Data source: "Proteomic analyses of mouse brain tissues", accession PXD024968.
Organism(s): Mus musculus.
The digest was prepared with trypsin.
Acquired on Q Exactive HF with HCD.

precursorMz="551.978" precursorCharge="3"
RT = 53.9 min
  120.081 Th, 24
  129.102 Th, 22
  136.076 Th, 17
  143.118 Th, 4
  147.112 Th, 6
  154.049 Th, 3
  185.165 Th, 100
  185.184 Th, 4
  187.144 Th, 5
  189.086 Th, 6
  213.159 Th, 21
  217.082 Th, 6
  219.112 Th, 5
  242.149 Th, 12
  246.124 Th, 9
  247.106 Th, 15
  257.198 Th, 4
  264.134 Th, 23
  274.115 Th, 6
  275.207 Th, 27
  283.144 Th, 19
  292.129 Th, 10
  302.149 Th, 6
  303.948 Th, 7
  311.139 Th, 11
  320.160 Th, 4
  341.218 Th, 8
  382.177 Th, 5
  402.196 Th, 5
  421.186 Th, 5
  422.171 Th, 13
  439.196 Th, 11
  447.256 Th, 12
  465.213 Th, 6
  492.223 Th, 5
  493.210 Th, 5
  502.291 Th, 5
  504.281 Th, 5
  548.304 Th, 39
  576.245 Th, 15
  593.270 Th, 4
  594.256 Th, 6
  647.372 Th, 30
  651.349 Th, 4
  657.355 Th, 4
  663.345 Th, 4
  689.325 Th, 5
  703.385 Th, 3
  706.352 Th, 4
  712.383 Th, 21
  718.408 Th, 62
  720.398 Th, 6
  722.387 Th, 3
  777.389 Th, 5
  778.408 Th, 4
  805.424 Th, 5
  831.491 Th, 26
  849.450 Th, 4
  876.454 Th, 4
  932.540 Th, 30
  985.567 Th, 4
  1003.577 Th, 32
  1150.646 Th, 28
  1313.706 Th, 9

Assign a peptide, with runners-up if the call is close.
VIQYFATIAVTGDKK [0.99]

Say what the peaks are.
ion	m/z
imm F	120.08
y1-H2O	129.10
imm Y	136.08
y1	147.11
a2	185.17
b2	213.16
internal FA	219.11
internal IQ	242.15
y2-H2O	257.20
internal QY-CO	264.13
y2	275.21
internal YF-CO	283.14
internal QY	292.13
internal FAT-H2O	302.15
internal YF	311.14
internal FAT	320.16
b3	341.22
internal YFA	382.18
internal TGDK	402.20
internal QYF	439.20
y4	447.26
y10++	502.29
b4	504.28
y5	548.30
y6	647.37
b5	651.35
y12++	657.36
y13-H2O++	712.38
y7	718.41
b6	722.39
b7-H2O	805.42
y8	831.49
y9	932.54
y10-H2O	985.57
y10	1003.58
y11	1150.65
y12	1313.71

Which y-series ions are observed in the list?
y1, y2, y4, y5, y6, y7, y8, y9, y10, y11 and y12.

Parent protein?
Myosin-2 (Myh2, G3UW82), residues 192 to 206; number of other genes with the same peptide: 3.

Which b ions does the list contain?
b2, b3, b4, b5 and b6.